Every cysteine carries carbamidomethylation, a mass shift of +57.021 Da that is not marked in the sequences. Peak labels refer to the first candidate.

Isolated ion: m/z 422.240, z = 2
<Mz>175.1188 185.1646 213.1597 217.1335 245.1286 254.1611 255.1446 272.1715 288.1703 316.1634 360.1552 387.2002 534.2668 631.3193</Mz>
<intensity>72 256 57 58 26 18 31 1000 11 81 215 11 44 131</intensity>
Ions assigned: 175.1188 = y1, 272.1715 = y2, 387.2002 = y3, 534.2668 = y4, 631.3193 = y5, 316.1634 = y5 2+, 213.1597 = b2, 254.1611 = y2-H2O, 255.1446 = y2-NH3, 185.1646 = a2, 217.1335 = int PF-CO, 245.1286 = int PF, 360.1552 = int PFD
Peptide call: VLPFDPR
Confidence: 0.99
PTMs: none; Calculated mass: 842.4650 Da; Backbone bonds with an ion: 5 of 6; Neutral mass: 842.465 Da

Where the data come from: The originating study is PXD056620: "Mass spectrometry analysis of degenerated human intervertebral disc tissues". The material is from Homo sapiens. Experimental condition: material: intervertebral disc; clinical group: degenerative disc disease. Proteolytic enzyme: trypsin. Measured on Q Exactive HF (HCD).